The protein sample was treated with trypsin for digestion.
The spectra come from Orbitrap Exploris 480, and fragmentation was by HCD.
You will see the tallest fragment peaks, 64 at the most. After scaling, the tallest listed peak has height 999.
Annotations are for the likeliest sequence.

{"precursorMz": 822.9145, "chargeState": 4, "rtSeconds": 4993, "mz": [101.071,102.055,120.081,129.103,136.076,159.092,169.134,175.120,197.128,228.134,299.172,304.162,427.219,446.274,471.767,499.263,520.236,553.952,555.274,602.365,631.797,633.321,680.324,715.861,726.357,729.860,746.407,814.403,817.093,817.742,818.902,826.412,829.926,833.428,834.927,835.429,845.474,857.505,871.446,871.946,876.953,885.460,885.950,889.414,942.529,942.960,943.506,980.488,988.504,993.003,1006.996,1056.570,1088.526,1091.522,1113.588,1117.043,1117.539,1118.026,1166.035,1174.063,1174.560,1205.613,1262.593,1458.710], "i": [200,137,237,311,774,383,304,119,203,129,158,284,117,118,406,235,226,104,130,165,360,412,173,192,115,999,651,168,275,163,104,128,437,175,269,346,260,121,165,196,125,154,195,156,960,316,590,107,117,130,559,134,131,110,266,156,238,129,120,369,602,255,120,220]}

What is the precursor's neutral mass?
By the relation M = (m/z − 1.00728) × 4, M is 3287.629 Da.

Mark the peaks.
101.071 is immonium Q, 102.055 is immonium E, 136.076 is immonium Y, 169.134 is PV-CO internal, 175.120 is y1+, 197.128 is PV internal, 304.162 is y2+, 427.219 is PLTD internal, 471.767 is y8++, 520.236 is y4+, 555.274 is b5+, 631.797 is b11++, 633.321 is y5+, 680.324 is b12++, 729.860 is b13++, 746.407 is y6+, 826.412 is b7+, 834.927 is b15++, 835.429 is b15++ iso1, 845.474 is y7+, 885.460 is b16++, 942.529 is y8+, 942.960 is b17++, 1006.996 is b18++, 1056.570 is y9+, 1088.526 is b19++, 1091.522 is b9+, 1113.588 is y10+, 1117.043 is b20++, 1117.539 is b20++ iso1, 1174.063 is b21++, 1174.560 is b21++ iso1, 1262.593 is b11+, 1458.710 is b13+

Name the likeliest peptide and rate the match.
- [Acetyl]-AEAQLRDQHGNPVPLTDQYGNPVILTDER (98%)

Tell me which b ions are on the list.
b5, b7, b9, b11, b12, b13, b15, b16, b17, b18, b19, b20 and b21.

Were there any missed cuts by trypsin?
missed=1; after R6.

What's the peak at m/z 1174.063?
m/z 1174.063 = b21++; the first 21 residues (AEAQLRDQHGNPVPLTDQYGN), charge 2+.

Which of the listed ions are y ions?
y1, y2, y4, y5, y6, y7, y8, y9 and y10.